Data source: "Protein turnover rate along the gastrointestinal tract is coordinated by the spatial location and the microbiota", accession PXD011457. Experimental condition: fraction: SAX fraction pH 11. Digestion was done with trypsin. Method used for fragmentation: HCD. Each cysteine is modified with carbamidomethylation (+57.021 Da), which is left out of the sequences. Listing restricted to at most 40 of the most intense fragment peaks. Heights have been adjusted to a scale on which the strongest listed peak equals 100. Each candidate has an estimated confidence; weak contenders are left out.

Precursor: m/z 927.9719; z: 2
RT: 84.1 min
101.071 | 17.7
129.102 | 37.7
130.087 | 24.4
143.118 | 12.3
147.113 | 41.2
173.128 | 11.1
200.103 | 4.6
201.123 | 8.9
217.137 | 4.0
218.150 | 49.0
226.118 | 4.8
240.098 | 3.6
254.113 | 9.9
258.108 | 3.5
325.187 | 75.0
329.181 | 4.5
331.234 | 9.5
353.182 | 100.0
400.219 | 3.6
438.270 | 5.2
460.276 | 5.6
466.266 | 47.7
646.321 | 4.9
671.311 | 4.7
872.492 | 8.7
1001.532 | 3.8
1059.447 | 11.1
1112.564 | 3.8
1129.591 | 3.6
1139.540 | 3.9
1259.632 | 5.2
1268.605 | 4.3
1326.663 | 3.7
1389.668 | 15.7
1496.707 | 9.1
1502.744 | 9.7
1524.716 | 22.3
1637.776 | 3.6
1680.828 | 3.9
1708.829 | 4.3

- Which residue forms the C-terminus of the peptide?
  Lysine, written K.

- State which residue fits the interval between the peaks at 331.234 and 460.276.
  It works out to 129.042, which fits glutamate (E) (residue mass 129.043).

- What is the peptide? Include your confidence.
  (-17.03)-QAAVLMEQERQQEIAK
Conf.: 99%

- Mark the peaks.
  imm. Q 101.071 | y1-H2O+ 129.102 | y1-NH3+ 130.087 | y1+ 147.113 | y2-NH3+ 201.123 | y2+ 218.150 | a3+ 226.118 | internal EQ-H2O 240.098 | b3+ 254.113 | internal EQ 258.108 | a4+ 325.187 | y3+ 331.234 | b4+ 353.182 | a5+ 438.270 | y4+ 460.276 | b5+ 466.266 | y7+ 872.492 | y8+ 1001.532 | y9-NH3+ 1112.564 | y9+ 1129.591 | b10+ 1139.540 | y11+ 1389.668 | a13+ 1496.707 | y12+ 1502.744 | b13+ 1524.716 | b14+ 1637.776 | a15+ 1680.828 | b15+ 1708.829

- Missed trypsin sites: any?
  Yes: after R10 (1 in all).